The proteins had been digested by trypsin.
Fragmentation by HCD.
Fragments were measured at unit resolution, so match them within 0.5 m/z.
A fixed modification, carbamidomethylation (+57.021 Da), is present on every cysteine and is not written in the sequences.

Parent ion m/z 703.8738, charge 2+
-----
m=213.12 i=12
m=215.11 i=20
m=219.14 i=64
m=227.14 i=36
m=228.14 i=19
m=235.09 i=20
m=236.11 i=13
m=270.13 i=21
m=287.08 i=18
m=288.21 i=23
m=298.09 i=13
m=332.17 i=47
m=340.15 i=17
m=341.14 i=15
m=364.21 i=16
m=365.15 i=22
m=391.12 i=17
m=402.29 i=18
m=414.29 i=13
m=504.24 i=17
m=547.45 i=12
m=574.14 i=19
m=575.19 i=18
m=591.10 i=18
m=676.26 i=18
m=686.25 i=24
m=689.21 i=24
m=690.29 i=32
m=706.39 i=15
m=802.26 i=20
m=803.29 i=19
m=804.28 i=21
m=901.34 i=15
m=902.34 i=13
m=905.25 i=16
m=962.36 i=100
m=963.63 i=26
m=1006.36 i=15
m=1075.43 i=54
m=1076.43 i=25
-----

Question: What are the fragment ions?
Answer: 391.12 is y3 | 504.24 is y4 | 690.29 is y5 | 804.28 is y6 | 905.25 is y7 | 962.36 is y8 | 1075.43 is y9 | 219.14 is b2 | 332.17 is b3 | 1076.43 is y9 M+1

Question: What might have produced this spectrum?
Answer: FAIIGTNWITDR, probability 0.99

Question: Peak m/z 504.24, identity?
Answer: The ion y4 gives the peak at m/z 504.24; it corresponds to the last 4 residues (ITDR), charge 1+.

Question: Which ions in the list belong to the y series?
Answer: y3, y4, y5, y6, y7, y8 and y9.